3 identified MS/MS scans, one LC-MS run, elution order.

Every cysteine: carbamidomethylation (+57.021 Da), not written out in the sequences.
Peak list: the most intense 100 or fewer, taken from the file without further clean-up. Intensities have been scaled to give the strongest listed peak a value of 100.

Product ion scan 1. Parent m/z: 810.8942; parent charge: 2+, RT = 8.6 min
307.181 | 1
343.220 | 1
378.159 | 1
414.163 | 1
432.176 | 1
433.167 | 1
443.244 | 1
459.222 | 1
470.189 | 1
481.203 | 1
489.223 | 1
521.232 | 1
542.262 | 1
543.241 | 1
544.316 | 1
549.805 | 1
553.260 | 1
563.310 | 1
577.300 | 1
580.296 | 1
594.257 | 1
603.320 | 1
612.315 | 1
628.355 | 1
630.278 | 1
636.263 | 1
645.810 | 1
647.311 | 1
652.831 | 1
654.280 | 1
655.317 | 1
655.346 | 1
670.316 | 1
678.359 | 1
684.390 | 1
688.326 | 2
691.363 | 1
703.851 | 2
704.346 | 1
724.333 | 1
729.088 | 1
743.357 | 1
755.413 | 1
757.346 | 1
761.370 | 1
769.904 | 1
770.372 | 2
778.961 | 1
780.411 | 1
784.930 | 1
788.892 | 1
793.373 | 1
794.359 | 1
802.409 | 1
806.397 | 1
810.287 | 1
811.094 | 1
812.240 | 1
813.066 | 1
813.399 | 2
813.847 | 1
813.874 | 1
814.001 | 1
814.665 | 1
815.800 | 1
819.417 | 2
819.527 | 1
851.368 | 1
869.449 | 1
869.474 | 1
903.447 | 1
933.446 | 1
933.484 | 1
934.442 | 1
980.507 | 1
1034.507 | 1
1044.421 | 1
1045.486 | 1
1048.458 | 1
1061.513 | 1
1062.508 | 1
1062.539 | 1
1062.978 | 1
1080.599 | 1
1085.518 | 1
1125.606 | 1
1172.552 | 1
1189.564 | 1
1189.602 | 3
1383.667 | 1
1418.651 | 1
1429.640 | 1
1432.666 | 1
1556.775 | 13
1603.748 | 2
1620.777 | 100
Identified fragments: b4-18 at 414.163, b4 at 432.176, b5-18 at 542.262, b5-17 at 543.241, y5 at 544.316, y11^2 at 652.831, b6-18 at 670.316, b6 at 688.326, y6 at 691.363, y7-64 at 755.413, y7 at 819.417, y8 at 933.446, y8+i at 934.442, y9 at 1061.513, y9+i at 1062.508, y10-64 at 1125.606, y10 at 1189.602, b13-17 at 1429.640, precursor at 1620.777
Putative peptide: TNTDKQNQM(ox)ANAIR, strong, 90%
PTMs: oxidation on M9 | Matched intensity: 65%

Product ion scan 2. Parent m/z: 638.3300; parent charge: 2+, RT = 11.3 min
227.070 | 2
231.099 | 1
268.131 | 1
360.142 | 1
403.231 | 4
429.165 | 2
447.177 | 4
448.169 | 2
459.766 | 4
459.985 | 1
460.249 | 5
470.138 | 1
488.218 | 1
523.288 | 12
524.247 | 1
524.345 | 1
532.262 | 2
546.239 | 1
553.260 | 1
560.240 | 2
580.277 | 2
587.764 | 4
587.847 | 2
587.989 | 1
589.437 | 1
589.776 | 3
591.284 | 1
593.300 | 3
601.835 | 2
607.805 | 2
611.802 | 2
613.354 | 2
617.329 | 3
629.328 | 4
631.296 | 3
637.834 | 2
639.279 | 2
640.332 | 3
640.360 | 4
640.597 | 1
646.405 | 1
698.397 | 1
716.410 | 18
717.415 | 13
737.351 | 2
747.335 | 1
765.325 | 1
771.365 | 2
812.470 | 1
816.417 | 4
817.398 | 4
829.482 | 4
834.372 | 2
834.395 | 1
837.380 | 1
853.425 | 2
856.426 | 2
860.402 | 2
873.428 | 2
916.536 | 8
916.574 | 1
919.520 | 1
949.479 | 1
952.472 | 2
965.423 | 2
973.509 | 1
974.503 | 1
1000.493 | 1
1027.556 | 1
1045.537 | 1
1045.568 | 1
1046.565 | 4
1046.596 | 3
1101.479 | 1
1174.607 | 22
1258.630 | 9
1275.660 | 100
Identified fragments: b2 at 231.099, b3 at 360.142, y3 at 403.231, b4-18 at 429.165, b4 at 447.177, y4 at 460.249, y9^2 at 523.288, precursor-18^2 at 629.328, y6-18 at 698.397, y6 at 716.410, y6+i at 717.415, y7-17 at 812.470, b7 at 816.417, y7 at 829.482, b8 at 873.428, y8 at 916.536, y9-18 at 1027.556, y9 at 1045.568, y10 at 1174.607, precursor at 1275.660
Putative peptide: TEESLKQGVER, very strong, 99%
PTMs: none | Matched intensity: 65%

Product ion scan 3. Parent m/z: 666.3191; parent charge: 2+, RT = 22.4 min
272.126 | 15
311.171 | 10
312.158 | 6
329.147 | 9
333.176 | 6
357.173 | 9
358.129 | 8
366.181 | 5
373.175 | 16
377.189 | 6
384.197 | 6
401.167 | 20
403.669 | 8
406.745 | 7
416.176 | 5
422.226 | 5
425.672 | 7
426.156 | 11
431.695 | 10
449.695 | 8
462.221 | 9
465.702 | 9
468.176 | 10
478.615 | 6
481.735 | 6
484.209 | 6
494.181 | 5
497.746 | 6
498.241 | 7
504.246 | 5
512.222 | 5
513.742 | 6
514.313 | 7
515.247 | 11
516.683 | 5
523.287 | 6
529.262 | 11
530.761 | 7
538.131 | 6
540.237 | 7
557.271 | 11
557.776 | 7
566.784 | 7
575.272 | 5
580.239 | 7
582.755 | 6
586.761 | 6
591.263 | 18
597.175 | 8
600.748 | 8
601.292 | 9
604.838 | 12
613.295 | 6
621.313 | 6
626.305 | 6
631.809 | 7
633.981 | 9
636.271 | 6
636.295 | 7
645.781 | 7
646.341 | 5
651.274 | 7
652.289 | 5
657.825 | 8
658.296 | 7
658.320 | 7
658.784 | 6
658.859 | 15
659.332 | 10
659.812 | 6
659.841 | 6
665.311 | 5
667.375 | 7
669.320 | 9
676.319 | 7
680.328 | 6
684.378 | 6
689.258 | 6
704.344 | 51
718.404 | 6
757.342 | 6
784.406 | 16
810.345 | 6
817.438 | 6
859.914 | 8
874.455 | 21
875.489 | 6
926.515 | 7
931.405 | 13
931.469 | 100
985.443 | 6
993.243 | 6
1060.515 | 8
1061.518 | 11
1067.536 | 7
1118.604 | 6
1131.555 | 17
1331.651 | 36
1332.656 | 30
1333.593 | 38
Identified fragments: b3 at 272.126, y3 at 333.176, a4 at 373.175, b4 at 401.167, y4 at 462.221, y10^2 at 530.761, y11-18^2 at 557.271, y11-18^2+i at 557.776, y5 at 591.263, y6 at 704.344, y7 at 817.438, y8 at 874.455, y9 at 931.469, y10 at 1060.515, y11 at 1131.555
Putative peptide: AEAEGGLLEEDAK, very strong, 99%
PTMs: none | Matched intensity: 31%

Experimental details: Organism: Brucella abortus. Sample details: material: cell lysate; extract: Strep-tag affinity pull-down of MpcA (MagStrep XT beads). The peptides come from proteins digested with trypsin. Measurements were performed with timsTOF Pro as the instrument.